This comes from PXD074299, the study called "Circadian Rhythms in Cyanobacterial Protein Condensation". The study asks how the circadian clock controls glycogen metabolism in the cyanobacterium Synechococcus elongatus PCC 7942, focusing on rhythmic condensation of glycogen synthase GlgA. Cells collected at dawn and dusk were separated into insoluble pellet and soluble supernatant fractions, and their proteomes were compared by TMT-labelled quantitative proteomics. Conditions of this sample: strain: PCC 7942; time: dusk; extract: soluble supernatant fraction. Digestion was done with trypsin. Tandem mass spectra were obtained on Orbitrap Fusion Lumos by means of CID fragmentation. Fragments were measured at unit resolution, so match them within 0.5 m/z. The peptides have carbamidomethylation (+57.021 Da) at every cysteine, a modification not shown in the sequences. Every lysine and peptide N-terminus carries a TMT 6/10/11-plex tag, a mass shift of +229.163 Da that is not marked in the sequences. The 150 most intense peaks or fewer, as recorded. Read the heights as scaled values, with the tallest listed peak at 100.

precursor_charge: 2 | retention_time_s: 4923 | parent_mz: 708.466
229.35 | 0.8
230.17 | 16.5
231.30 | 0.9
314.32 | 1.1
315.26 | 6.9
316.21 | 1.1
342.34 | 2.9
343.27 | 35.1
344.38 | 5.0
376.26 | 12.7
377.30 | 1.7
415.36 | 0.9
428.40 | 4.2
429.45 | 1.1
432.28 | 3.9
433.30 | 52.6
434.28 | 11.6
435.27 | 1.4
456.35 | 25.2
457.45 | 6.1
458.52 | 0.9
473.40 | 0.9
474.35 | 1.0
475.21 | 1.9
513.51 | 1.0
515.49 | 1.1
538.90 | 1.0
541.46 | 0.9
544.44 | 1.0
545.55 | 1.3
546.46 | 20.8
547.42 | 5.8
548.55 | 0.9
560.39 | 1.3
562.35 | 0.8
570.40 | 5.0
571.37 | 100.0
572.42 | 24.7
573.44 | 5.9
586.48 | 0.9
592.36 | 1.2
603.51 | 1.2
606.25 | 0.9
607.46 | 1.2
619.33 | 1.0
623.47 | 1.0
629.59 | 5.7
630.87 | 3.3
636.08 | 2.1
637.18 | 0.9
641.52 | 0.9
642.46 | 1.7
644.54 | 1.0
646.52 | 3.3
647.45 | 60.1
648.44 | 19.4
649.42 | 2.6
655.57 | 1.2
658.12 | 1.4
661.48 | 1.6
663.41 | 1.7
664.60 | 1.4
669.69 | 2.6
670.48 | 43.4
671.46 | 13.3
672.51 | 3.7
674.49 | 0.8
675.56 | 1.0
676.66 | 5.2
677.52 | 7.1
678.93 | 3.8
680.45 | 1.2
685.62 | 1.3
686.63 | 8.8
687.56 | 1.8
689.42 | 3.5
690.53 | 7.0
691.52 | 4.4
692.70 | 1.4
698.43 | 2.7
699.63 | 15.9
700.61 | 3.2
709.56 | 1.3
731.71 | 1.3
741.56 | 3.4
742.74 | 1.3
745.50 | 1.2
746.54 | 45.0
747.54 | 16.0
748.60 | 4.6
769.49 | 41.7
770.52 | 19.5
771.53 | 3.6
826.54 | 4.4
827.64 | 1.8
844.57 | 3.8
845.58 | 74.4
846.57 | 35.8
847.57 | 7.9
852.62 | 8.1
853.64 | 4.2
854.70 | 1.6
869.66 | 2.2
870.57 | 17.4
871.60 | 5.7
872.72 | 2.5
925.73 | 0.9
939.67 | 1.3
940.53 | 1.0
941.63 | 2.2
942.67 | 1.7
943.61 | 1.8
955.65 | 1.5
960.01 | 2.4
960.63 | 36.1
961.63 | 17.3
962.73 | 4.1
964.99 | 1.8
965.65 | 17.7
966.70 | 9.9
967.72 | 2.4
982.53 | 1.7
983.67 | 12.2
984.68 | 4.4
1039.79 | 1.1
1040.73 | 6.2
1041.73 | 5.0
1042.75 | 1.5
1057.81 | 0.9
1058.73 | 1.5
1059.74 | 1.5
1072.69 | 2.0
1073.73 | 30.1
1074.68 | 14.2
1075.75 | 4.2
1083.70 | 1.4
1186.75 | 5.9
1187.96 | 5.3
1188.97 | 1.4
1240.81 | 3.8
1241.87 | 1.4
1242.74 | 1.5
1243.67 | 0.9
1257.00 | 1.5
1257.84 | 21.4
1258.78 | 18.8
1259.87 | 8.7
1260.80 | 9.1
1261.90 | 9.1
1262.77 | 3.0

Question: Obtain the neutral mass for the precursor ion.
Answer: The m/z less the proton mass (1.00728), all multiplied by 2, is 1414.917 Da.

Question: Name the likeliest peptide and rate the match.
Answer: LIDVVTIGK
Assignment confidence: 99%

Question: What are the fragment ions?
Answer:
376.26: y1 +K
433.30: y2 +G
546.46: y3 +I
647.45: y4 +T
746.54: y5 +V
845.58: y6 +V
960.63: y7 +D
1073.73: y8 +I
343.27: b1 +L
456.35: b2 +I
571.37: b3 +D
670.48: b4 +V
769.49: b5 +V
870.57: b6 +T
983.67: b7 +I
1040.73: b8 +G
852.62: b6-18
965.65: b7-18
315.26: a1
428.40: a2
741.56: a5
699.63: precursor-18^2
377.30: y1 isotope
434.28: y2 isotope
457.45: b2 isotope
547.42: y3 isotope
572.42: b3 isotope
648.44: y4 isotope
671.46: b4 isotope
747.54: y5 isotope
770.52: b5 isotope
846.57: y6 isotope
853.64: b6-18 isotope
871.60: b6 isotope
961.63: y7 isotope
966.70: b7-18 isotope
984.68: b7 isotope
1041.73: b8 isotope
1074.68: y8 isotope

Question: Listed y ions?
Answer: y1, y2, y3, y4, y5, y6, y7 and y8.

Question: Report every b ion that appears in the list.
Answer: b1, b2, b3, b4, b5, b6, b7 and b8.

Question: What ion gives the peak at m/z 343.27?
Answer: It is b1 at m/z 343.27: the first residue (L), charge 1+.

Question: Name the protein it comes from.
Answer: Potassium-transporting ATPase ATP-binding subunit (kdpB, Q31MM0), residues 574 to 582.